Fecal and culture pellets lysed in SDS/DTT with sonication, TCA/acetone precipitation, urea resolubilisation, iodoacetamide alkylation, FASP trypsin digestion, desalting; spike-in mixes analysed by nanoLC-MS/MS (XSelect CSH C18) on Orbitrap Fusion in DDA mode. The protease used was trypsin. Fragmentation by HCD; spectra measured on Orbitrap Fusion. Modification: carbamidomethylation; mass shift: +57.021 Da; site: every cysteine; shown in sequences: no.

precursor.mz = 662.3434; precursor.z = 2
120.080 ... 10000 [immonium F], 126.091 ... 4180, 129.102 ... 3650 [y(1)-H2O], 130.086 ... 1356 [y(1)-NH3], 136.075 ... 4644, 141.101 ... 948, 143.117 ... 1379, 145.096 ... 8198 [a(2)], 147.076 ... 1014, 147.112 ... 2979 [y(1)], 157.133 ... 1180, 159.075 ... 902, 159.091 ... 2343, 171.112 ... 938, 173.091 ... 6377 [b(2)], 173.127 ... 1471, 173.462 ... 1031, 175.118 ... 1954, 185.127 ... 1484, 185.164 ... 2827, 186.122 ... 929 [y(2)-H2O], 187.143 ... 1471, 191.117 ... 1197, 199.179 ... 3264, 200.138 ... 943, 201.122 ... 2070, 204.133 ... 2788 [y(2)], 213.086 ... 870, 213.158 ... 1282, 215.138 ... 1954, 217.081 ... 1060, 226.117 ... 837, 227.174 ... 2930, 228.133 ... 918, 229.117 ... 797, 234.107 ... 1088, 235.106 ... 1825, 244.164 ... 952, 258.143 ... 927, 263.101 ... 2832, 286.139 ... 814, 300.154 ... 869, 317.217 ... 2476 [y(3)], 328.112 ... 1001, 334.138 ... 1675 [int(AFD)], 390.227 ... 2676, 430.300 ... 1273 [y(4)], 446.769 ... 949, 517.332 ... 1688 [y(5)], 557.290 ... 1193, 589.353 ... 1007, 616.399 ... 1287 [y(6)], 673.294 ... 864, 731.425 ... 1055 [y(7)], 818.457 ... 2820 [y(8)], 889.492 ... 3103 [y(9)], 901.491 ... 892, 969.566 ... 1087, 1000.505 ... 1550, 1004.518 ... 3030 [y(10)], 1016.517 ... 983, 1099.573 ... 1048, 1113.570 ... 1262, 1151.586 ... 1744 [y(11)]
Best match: TAFDASDVSLLGK - very strong
Modifications: none
Elemental formula: C58H94N14O21
Monoisotopic mass: 1322.6718 Da
Matched intensity: 45%
Cleavages seen: 11 of 12
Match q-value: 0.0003
Observed mass: 1322.672 Da
Order taken from the database: T1-A2